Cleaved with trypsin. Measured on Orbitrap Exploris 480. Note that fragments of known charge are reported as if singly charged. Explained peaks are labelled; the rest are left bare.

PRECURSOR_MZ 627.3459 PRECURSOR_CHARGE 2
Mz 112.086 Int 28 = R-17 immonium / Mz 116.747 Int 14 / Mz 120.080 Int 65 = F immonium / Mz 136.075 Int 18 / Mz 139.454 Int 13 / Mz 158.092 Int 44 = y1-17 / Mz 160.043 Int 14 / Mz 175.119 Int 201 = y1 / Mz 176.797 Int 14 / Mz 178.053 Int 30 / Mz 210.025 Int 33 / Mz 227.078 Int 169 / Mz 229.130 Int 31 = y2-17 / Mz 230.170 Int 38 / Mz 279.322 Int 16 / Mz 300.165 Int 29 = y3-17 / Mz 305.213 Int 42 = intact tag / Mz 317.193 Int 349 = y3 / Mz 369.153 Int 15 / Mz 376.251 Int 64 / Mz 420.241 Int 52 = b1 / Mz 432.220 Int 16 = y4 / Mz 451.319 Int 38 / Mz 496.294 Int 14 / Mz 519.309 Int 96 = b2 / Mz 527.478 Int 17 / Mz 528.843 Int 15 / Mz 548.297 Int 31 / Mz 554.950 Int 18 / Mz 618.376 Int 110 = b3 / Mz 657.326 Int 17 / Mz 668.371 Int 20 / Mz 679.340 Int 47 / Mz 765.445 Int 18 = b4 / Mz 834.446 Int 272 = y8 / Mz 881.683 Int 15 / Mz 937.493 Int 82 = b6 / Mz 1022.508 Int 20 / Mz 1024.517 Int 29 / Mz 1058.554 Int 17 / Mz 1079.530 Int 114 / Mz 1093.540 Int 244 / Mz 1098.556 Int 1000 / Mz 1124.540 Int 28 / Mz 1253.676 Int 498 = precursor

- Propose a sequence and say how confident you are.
  (tmtpro)-DVVFGDAAR
Match confidence: firm